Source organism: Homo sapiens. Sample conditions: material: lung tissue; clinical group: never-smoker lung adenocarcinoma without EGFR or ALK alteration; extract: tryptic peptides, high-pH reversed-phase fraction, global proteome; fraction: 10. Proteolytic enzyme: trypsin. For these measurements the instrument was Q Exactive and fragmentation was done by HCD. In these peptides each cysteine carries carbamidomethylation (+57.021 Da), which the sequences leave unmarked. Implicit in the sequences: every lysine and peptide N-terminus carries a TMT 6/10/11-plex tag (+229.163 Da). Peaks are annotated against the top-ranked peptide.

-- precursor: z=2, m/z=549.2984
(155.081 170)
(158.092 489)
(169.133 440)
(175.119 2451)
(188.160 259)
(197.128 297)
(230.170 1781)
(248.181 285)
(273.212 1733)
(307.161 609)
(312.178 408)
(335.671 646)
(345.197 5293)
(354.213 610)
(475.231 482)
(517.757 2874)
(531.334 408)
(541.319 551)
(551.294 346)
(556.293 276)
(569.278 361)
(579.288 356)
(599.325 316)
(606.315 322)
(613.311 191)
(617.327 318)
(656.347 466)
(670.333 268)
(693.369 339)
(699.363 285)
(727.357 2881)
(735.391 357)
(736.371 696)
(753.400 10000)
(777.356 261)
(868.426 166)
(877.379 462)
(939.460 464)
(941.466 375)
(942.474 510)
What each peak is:
y1 +R 175.119
y7 599.325
y8 +G 656.347
y9 +P 753.400
b1 +D 345.197
b4 +PGG 556.293
b5 +G 613.311
b6 +G 670.333
b7 +G 727.357
y1-NH3 158.092
y3-NH3 354.213
y9-NH3 736.371
a7 699.363
internal PG 155.081
internal PV-CO 169.133
internal PV 197.128
tag ion 230.170
Candidates, best first: {"DPGGGGGPVR": 0.99}
Chemical formula: C43[13C]4H77N14[15N]O15 | Monoisotopic mass: 1096.5828 Da | Mass error: -0.5 ppm | Cleavages seen: 8 of 9 | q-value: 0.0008 | Taxon: Homo sapiens | Residues the ladder does not order: P8-V9